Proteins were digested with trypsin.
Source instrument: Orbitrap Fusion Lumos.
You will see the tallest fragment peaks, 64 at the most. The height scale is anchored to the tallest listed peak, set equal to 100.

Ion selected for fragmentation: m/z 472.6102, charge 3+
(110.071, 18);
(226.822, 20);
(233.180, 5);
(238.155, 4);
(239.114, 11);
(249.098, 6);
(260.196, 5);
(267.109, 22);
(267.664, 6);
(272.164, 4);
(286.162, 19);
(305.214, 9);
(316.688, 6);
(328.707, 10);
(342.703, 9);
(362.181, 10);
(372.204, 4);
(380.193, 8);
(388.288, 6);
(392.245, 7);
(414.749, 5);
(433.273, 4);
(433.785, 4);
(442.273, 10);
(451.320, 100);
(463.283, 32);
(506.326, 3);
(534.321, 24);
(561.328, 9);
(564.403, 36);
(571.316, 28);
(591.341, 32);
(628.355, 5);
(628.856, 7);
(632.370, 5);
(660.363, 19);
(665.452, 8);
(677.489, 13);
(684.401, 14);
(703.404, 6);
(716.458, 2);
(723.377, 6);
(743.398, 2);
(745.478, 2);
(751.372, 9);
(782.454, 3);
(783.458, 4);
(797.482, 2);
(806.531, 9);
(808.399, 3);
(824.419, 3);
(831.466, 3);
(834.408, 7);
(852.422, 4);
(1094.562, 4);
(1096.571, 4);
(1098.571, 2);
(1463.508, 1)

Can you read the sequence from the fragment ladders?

From precursor m/z 472.6102 and charge 3+, the neutral mass comes to 1414.809 Da.

Starting from water plus a proton (19.018), the y series reads from the C-terminus:
y1 451.320: +432.302 = K(+304.21)
y2 564.403: +113.083 = L/I
y3 665.452: +101.049 = T
Between the last y ion and the whole peptide (MH+): 750.36 = an unread stretch

b ladder, starting at 1.007 for a proton, read from the N-terminus:
b1 392.245: +391.238 = S with the terminal +304.21
b2 463.283: +71.038 = A
b3 534.321: +71.038 = A
b4 591.341: +57.020 = G
b5 751.372: +160.031 = C(+57.02)
b6 852.422: +101.050 = T
Last b ion to MH+ minus water: 545.38 = possibly K(+304.21) + L/I

Sequence matched: [+304.2071]-SAAGC[+57.0215]TIK[+304.2071] (theoretical mass 1414.810 Da). These steps cannot tell L from I.

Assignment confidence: 0.99
Peak annotations: 451.320 = y1, 564.403 = y2, 665.452 = y3, 392.245 = b1, 463.283 = b2, 534.321 = b3, 591.341 = b4, 751.372 = b5, 852.422 = b6, 834.408 = b6-H2O, 506.326 = a3, 723.377 = a5, 824.419 = a6, 305.214 = tag ion